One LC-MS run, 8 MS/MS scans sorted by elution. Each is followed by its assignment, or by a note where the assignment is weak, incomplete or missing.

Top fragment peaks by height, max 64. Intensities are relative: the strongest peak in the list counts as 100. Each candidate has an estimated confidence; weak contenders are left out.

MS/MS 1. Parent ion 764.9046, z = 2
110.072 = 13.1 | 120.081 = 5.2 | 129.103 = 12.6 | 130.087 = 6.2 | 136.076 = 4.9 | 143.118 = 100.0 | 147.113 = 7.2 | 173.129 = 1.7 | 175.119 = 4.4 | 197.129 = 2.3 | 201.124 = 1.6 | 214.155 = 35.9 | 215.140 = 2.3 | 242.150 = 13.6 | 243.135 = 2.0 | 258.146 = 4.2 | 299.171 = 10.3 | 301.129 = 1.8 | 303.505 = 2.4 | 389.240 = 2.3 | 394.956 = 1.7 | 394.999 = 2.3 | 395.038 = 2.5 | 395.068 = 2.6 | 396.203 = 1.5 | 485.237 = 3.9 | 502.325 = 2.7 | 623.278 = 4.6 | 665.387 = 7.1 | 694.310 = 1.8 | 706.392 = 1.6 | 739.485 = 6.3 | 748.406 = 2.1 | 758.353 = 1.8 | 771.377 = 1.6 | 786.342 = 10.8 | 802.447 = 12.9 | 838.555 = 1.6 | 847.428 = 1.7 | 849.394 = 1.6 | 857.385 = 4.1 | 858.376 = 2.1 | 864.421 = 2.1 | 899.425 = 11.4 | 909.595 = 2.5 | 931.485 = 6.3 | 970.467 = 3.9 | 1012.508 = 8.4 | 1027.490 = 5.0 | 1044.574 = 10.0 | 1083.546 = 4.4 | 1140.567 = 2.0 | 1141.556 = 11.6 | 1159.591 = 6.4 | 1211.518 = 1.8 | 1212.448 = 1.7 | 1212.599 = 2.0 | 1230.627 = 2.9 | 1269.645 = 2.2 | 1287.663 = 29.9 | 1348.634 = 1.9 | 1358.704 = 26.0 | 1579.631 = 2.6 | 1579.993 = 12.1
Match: (cam)-IAGADIEHYLLEK [medium]
Annotated peaks: 110.07 (immonium H), 129.10 (y1-18), 130.09 (y1-17), 136.08 (immonium Y), 143.12 (a1), 147.11 (y1), 214.16 (a2), 215.14 (internal IE-28), 242.15 (b2), 243.14 (internal IE), 258.15 (y2-18), 299.17 (b3), 301.13 (internal HY), 389.24 (y3), 485.24 (b5), 502.33 (y4), 665.39 (y5), 802.45 (y6), 864.42 (b8), 931.49 (y7), 1027.49 (b9), 1044.57 (y8), 1140.57 (b10), 1159.59 (y9), 1230.63 (y10), 1269.65 (y11-18), 1287.66 (y11), 1358.70 (y12)

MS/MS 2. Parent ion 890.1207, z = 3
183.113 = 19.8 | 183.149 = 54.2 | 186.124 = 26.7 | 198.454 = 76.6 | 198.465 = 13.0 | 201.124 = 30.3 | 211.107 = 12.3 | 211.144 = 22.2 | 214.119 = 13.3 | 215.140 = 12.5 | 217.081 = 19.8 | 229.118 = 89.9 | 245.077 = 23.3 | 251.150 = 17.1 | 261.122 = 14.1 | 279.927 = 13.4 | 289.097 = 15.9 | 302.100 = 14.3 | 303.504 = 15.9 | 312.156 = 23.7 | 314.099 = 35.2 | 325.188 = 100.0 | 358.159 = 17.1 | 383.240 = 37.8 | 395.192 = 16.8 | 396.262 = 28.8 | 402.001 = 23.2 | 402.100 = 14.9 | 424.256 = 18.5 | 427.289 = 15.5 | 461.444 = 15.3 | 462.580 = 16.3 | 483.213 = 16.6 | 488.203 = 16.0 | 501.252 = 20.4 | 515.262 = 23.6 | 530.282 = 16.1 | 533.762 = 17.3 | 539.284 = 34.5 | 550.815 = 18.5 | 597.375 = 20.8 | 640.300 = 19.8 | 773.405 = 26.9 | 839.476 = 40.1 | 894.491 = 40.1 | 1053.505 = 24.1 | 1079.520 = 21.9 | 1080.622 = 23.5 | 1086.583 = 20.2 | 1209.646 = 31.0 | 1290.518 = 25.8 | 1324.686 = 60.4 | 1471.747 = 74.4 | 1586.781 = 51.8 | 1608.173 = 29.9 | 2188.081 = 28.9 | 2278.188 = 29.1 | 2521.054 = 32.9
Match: LDESLTPINVDFN(deam)ELQNQTLHVK [fairly high]
Annotated peaks: 201.12 (a2), 211.11 (b2-18), 229.12 (b2), 325.19 (internal PIN), 358.16 (b3), 383.24 (y3), 424.26 (internal PINV), 539.28 (internal PINVD), 597.38 (y5), 839.48 (y7), 1080.62 (y9), 1209.65 (y10), 1324.69 (y11), 1471.75 (y12), 1586.78 (y13)

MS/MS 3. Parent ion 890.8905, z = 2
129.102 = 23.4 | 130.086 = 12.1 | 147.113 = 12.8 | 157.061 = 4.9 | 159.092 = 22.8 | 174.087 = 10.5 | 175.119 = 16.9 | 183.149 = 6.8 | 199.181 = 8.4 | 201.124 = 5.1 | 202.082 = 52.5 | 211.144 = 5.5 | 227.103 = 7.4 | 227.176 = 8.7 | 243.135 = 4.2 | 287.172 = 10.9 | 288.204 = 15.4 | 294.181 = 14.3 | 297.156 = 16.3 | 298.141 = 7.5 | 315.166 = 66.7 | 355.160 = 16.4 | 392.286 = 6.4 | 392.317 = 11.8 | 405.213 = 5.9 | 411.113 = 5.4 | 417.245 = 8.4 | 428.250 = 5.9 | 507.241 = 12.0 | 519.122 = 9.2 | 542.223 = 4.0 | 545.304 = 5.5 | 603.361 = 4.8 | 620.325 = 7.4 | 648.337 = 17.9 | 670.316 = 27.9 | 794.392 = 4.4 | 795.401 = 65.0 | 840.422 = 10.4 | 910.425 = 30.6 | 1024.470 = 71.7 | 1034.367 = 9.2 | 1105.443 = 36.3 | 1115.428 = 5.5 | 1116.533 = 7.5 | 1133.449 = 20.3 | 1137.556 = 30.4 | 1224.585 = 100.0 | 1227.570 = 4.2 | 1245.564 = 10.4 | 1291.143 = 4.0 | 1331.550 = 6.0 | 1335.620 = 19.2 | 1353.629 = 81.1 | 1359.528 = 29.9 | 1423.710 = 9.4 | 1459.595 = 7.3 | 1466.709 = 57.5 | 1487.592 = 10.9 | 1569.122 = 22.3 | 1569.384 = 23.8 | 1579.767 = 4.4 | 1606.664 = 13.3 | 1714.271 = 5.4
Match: not identified

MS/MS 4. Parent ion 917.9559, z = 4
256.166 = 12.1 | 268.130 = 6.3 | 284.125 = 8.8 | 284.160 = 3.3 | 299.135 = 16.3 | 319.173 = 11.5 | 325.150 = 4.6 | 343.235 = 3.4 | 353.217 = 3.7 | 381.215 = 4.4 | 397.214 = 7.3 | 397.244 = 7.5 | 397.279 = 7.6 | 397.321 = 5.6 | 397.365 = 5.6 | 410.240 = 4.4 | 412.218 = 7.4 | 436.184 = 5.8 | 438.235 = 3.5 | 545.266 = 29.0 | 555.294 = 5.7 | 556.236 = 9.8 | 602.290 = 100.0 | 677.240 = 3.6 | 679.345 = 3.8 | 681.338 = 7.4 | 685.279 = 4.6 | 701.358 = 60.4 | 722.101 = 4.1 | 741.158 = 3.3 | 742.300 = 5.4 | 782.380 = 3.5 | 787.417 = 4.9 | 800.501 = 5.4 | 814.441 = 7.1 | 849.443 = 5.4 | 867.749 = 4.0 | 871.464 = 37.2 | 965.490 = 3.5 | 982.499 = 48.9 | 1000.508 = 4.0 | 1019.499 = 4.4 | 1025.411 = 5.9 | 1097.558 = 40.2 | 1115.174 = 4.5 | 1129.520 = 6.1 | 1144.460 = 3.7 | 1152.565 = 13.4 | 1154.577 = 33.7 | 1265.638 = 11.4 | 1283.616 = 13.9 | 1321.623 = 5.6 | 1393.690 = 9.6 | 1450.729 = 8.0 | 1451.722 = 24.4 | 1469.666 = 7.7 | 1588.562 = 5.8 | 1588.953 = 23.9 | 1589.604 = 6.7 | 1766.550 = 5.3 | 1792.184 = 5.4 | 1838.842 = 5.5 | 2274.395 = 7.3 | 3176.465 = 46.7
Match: GPFGPVGSP(ox)GLP(ox)GIQGPP(ox)GLP(ox)GQAGEEGPEGLVGPEGSR [very low]
Annotated peaks: 268.13 (internal GPP(ox)), 284.13 (internal EGP), 284.16 (internal P(ox)GL), 299.14 (internal P(ox)GQ), 319.17 (y3), 325.15 (internal GPP(ox)G), 381.22 (internal PP(ox)GL), 397.24 (internal LP(ox)GI), 412.22 (internal P(ox)GIQ), 545.27 (y5), 555.29 (b6), 556.24 (internal P(ox)GQAGE), 602.29 (y6), 681.34 (b8-18), 701.36 (y7), 814.44 (y8), 871.46 (y9), 982.50 (b11), 1000.51 (y10), 1097.56 (y11), 1129.52 (y24-18^2+), 1152.57 (b13), 1154.58 (y12), 1265.64 (b14), 1283.62 (y13), 1393.69 (b15), 1450.73 (b16), 1469.67 (y15), 1838.84 (y19)

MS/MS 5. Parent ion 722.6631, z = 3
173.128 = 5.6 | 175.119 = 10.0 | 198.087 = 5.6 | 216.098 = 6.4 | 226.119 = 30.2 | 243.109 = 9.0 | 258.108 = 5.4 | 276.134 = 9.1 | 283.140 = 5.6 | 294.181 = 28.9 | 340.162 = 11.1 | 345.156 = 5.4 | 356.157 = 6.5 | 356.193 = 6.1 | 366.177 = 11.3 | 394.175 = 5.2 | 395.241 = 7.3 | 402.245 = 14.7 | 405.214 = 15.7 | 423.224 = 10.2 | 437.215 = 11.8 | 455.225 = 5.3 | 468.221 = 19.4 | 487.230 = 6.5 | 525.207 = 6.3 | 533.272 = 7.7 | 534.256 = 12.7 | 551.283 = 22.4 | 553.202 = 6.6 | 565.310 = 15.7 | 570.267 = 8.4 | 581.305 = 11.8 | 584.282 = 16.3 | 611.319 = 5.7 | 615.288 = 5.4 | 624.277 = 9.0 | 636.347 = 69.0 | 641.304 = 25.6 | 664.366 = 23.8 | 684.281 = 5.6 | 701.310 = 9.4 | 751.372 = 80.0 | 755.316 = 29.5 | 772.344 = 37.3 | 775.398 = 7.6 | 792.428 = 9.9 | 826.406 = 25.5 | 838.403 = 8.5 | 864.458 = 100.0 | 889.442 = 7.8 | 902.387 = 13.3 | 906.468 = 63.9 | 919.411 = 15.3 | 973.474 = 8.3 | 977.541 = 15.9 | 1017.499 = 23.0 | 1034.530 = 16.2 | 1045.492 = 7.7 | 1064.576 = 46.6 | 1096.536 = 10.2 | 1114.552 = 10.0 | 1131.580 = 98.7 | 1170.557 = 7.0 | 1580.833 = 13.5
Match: ATS(ph)NVFGMFPQNQIQEFK [medium]; else AT(ph)SNVFGMFPQNQIQEFK [very low]
Annotated peaks, assuming the first: 294.18 (y2), 340.16 (internal PQN), 356.16 (b4-98), 356.19 (internal NQI), 405.21 (y3-18), 423.22 (y3), 455.23 (b5-98), 468.22 (internal PQNQ), 487.23 (internal FPQN), 525.21 (a5), 533.27 (y4-18), 534.26 (y4-17), 551.28 (y4), 553.20 (b5), 581.31 (internal PQNQI), 664.37 (y5), 775.40 (y6-17), 792.43 (y6), 889.44 (y7-17), 906.47 (y7), 1017.50 (y8-17), 1034.53 (y8), 1114.55 (y9-17), 1131.58 (y9)

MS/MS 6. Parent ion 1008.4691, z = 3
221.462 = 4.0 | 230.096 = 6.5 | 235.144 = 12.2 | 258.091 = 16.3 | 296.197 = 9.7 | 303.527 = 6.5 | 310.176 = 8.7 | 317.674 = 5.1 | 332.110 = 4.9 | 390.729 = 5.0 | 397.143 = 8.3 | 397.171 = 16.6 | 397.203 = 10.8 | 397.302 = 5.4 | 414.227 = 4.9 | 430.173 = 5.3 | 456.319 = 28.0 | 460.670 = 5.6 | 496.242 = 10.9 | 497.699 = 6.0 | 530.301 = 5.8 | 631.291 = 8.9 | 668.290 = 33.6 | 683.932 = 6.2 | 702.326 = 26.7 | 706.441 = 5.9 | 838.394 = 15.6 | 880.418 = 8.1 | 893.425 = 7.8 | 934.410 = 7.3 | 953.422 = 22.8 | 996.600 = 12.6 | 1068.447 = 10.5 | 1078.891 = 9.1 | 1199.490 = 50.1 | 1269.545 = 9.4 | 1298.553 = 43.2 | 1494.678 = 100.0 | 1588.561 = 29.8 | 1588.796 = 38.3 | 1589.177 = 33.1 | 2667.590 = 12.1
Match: VYP(ox)C(cam)PYLAYSNALPVVMDDAVGDGEYK selected as M+1 [low]; else VYPC(cam)P(ox)YLAYSNALPVVMDDAVGDGEYK selected as M+1 [low]
Annotated peaks, assuming the first: 230.10 (internal C(cam)P-28), 235.14 (a2), 258.09 (internal C(cam)P), 296.20 (internal PVV), 310.18 (y2), 496.24 (y4), 668.29 (y6), 838.39 (y8), 953.42 (y9), 1068.45 (y10), 1199.49 (y11), 1298.55 (y12), 1494.68 (y14)

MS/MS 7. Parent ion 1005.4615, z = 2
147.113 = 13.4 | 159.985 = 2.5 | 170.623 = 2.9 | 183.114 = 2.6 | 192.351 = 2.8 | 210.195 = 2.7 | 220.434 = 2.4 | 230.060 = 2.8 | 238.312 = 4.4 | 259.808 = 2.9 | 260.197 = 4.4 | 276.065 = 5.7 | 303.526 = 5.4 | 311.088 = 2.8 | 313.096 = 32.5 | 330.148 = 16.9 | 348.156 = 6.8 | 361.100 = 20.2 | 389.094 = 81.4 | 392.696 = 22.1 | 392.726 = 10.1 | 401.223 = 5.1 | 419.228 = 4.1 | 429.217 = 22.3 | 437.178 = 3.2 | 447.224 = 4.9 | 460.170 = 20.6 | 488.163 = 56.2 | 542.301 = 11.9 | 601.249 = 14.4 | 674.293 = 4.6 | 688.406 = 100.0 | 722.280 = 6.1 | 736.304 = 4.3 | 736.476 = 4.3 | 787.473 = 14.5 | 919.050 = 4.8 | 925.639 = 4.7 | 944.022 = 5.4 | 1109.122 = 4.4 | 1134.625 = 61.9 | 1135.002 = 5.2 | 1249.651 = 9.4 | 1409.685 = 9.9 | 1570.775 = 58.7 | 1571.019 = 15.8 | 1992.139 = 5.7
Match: C(cam)N(-nh3)MVIC(cam)DPSYVPTMVIK [medium]
Annotated peaks: 147.11 (y1), 230.06 (a2), 260.20 (y2), 276.07 (internal C(cam)D), 330.15 (internal PTM), 348.16 (internal PSY), 361.10 (a3), 389.09 (b3), 429.22 (internal VPTM), 447.22 (internal PSYV), 460.17 (a4), 488.16 (b4), 542.30 (internal PTMVI), 601.25 (b5), 688.41 (y6), 787.47 (y7), 1134.63 (y10), 1249.65 (y11), 1409.69 (y12)

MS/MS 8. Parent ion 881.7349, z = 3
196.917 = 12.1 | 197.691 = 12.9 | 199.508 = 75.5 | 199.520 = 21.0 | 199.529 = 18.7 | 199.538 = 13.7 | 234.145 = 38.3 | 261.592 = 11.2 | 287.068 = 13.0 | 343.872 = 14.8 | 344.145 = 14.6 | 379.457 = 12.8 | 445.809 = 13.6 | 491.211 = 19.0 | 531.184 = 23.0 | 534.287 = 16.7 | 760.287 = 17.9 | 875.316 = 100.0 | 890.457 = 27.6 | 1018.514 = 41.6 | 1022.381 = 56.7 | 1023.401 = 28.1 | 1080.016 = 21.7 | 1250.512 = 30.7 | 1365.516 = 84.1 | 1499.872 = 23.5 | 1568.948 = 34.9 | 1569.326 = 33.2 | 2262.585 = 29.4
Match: M(ox)ND(-h2o)ATTQDFLDDFLQEQVNSVSK [very low]; else M(ox)NDAT(-h2o)TQDFLDDFLQEQVNSVSK [very low]; else M(ox)NDATT(-h2o)QDFLDDFLQEQVNSVSK [very low]; else M(ox)NDATTQD(-h2o)FLDDFLQEQVNSVSK [very low]
Annotated peaks, assuming the first: 234.15 (y2), 344.15 (internal LDD), 491.21 (internal DFLD), 531.18 (b5), 534.29 (y5), 760.29 (b7), 875.32 (b8), 890.46 (y8), 1018.51 (y9), 1022.38 (b9), 1250.51 (b11), 1365.52 (b12)

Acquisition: The sample comes from Schistosoma mansoni. Proteolysis: trypsin.